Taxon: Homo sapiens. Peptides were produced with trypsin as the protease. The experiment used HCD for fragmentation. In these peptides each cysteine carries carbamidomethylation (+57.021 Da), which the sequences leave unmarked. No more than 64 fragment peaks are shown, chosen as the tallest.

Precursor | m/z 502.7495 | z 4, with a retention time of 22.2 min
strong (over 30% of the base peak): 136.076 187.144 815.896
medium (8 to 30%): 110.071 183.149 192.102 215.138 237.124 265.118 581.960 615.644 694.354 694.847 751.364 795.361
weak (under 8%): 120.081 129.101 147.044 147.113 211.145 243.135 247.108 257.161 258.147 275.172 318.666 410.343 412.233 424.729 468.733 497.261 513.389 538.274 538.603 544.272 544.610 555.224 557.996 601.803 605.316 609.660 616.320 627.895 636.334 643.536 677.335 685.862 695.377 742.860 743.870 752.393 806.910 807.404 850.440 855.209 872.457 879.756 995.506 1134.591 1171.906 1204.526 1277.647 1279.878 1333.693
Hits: {"YTIENPRHFVDSHHQK": "99%"}
Calculated monoisotopic mass: 2006.9711 Da; Organism: Homo sapiens; Residues whose order the peaks leave open: P6-D11, S12-H13
What each peak is: {"110.071": "Imm-H", "120.081": "Imm-F", "129.101": "y1-H2O", "136.076": "Imm-Y", "147.113": "y1", "187.144": "TI-CO internal", "215.138": "TI internal", "237.124": "a2", "243.135": "IE internal", "247.108": "b2-H2O", "257.161": "y2-H2O", "258.147": "y2-NH3", "265.118": "b2", "275.172": "y2", "318.666": "y5^2", "412.233": "y3", "544.272": "y13^3", "544.610": "y13^3 M+1", "581.960": "y14^3", "615.644": "y15^3", "694.354": "y11^2", "742.860": "y12-NH3^2", "751.364": "y12^2", "815.896": "y13^2"}